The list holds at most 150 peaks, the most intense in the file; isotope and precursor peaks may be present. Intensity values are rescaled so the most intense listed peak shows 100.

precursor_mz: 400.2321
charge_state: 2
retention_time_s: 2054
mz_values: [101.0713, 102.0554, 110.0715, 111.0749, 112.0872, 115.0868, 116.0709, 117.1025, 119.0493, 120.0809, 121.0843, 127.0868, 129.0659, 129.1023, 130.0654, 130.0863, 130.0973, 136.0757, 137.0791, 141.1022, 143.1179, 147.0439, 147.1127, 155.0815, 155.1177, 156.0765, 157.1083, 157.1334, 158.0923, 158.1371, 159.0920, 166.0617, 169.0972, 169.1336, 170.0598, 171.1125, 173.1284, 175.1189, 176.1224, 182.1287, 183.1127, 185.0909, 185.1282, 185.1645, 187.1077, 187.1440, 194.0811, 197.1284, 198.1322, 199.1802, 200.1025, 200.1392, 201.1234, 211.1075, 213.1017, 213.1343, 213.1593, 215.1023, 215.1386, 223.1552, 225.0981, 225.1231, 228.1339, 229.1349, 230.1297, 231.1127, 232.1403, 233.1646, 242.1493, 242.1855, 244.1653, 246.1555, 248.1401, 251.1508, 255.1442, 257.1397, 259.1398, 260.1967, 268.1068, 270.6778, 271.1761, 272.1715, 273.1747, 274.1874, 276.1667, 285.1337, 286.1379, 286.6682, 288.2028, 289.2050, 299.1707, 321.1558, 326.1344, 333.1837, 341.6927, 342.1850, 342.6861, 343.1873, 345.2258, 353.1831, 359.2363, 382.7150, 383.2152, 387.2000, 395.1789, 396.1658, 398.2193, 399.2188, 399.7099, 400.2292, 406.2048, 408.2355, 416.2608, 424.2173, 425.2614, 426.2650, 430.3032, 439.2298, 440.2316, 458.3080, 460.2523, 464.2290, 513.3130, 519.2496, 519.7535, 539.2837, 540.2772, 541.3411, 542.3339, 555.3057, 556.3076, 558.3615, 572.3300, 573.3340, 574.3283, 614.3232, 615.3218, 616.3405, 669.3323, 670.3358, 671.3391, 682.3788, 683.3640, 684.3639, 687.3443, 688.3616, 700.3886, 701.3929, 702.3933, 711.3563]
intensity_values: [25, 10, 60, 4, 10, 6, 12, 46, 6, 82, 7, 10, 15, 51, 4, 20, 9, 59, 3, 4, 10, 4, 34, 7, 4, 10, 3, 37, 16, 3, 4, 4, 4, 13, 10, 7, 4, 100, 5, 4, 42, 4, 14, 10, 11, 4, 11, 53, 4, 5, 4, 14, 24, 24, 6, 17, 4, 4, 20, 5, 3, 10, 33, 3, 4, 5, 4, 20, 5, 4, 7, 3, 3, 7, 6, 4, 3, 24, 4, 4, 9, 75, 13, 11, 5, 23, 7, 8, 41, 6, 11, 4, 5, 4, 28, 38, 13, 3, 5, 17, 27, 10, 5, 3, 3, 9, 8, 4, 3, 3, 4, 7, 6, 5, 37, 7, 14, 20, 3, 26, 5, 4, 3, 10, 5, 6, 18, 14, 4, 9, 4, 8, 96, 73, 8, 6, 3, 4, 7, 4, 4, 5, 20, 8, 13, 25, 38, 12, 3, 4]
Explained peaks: 101.0713 (a(2)); 110.0715 (immonium H); 111.0749 (immonium H 13C); 112.0872 (immonium R-NH3); 120.0809 (immonium F); 121.0843 (immonium F 13C); 129.0659 (b(2)); 157.1083 (y(1)-H2O); 158.0923 (y(1)-NH3); 175.1189 (y(1)); 176.1224 (y(1) 13C); 200.1392 (a(3)); 228.1339 (b(3)); 229.1349 (b(3) 13C); 271.1761 (y(2)-NH3); 286.6682 (y(4)++); 288.2028 (y(2)); 289.2050 (y(2) 13C); 398.2193 (int. FHI); 399.2188 (int. FHI 13C); 400.2292 (prec++); 408.2355 (y(3)-NH3); 425.2614 (y(3)); 426.2650 (y(3) 13C); 555.3057 (y(4)-NH3); 556.3076 (y(4)-NH3 13C); 572.3300 (y(4)); 573.3340 (y(4) 13C)
Suggested sequence: GAVFHIR 30%; else GAVHFIR 25%
Two adjacent residues could be the other way round.
Observed mass: 798.450 Da

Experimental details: Species sampled: Drosophila melanogaster. The peptides result from digestion with trypsin. Fragment spectra were generated by HCD and measured on Q Exactive.